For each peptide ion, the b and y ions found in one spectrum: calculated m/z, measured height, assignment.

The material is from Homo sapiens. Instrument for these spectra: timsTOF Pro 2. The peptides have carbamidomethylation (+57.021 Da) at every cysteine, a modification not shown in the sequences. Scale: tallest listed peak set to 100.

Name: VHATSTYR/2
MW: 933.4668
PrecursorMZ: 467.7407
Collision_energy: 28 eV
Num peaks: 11
237.1346 11 b2
308.1717 7 b3
338.1823 7 y2
409.2194 6 b4
439.2299 4 y3
496.2514 3 b5
526.2620 11 y4
597.2991 6 b6
627.3097 50 y5
698.3468 100 y6
835.4057 8 y7

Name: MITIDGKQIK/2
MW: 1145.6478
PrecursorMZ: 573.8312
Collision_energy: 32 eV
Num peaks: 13
245.1318 16 b2
260.1969 12 y2
346.1795 26 b3
388.2554 25 y3
516.3504 20 y4
573.3719 17 y5
574.2905 32 b5
688.3988 52 y6
801.4829 20 y7
887.4655 8 b8
902.5306 100 y8
1000.5496 17 b9
1015.6146 17 y9

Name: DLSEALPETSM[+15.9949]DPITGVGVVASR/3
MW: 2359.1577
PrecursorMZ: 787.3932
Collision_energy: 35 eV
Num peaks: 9
229.1183 34 b2
262.1510 54 y2
333.1881 17 y3
423.2456 29 y9^2
744.4363 92 y8
753.3851 14 y15^2
845.4839 100 y9
866.4327 8 y17^2
1066.5306 25 y21^2

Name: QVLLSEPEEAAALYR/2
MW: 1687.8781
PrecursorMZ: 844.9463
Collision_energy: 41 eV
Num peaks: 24
228.1343 5 b2
338.1823 18 y2
341.2183 30 b3
451.2664 18 y3
454.3024 29 b4
522.3035 5 y4
541.3344 20 b5
593.3406 8 y5
664.3777 23 y6
670.3770 26 b6
767.4298 6 b7
793.4203 9 y7
896.4724 5 b8
922.4629 8 y8
1019.5156 100 y9
1025.5150 1 b9
1096.5521 3 b10
1148.5582 19 y10
1235.5902 35 y11
1238.6263 5 b12
1348.6743 8 y12
1351.7103 4 b13
1461.7584 7 y13
1560.8268 6 y14

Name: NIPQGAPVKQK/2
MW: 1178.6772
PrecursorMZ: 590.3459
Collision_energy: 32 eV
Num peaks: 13
228.1343 23 b2
325.1870 24 b3
403.2664 20 y3
453.2456 8 b4
502.3347 21 y4
581.3042 25 b6
599.3875 23 y5
670.4246 18 y6
678.3569 17 b7
727.4461 76 y7
855.5047 19 y8
952.5574 100 y9
1033.5789 11 b10

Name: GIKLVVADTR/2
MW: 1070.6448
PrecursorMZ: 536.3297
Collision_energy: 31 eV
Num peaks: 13
276.1666 67 y2
299.2078 21 b3
391.1936 15 y3
412.2918 45 b4
462.2307 22 y4
511.3603 41 b5
561.2991 72 y5
610.4286 23 b6
660.3675 100 y6
681.4658 10 b7
773.4516 88 y7
796.4927 26 b8
901.5466 15 y8

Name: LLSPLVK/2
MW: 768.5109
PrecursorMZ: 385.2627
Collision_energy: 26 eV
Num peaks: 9
227.1754 19 b2
246.1812 25 y2
314.2074 21 b3
359.2653 25 y3
411.2602 22 b4
456.3181 31 y4
543.3501 91 y5
623.4127 8 b6
656.4341 100 y6

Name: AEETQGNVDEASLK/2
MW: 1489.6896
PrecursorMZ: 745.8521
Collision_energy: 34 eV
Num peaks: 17
330.1296 31 b3
347.2289 33 y3
418.2660 37 y4
431.1772 21 b4
547.3086 33 y5
559.2358 73 b5
616.2573 65 b6
662.3356 24 y6
730.3002 17 b7
761.4039 20 y7
829.3687 55 b8
875.4469 17 y8
932.4683 100 y9
1060.5270 22 y10
1144.4753 14 b11
1161.5746 15 y11
1290.6172 34 y12